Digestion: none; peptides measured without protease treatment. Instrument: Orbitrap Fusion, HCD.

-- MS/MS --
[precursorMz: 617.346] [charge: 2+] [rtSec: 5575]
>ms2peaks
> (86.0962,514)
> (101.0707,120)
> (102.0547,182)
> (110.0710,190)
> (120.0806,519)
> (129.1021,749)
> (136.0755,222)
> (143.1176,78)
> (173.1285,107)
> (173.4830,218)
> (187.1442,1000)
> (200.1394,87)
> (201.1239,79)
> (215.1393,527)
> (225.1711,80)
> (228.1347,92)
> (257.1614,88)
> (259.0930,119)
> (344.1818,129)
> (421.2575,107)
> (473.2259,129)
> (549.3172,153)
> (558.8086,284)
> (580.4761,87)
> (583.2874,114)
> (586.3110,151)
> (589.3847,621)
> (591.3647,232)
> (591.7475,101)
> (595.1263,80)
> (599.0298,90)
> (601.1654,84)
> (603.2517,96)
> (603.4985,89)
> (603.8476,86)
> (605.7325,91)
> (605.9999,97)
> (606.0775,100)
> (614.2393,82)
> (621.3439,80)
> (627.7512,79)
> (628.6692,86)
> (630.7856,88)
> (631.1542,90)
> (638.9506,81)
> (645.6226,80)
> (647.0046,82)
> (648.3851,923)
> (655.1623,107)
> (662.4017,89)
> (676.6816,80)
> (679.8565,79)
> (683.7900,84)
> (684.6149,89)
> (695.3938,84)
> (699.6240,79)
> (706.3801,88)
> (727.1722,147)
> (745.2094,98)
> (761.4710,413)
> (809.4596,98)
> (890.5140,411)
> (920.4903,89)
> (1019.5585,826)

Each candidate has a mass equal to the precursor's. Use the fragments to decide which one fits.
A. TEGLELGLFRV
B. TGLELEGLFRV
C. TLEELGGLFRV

C, namely TLEELGGLFRV.

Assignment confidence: very strong
Fragment annotation:
  421.2575 y3
  591.3647 y5
  648.3851 y6
  761.4710 y7
  890.5140 y8
  1019.5585 y9
  215.1393 b2
  344.1818 b3
  473.2259 b4
  586.3110 b5
  558.8086 b10^2
  257.1614 y2-NH3
  187.1442 a2
  228.1347 int(LGG)
  259.0930 int(EE)
  86.0962 imm. L/I
  102.0547 imm. E
  120.0806 imm. F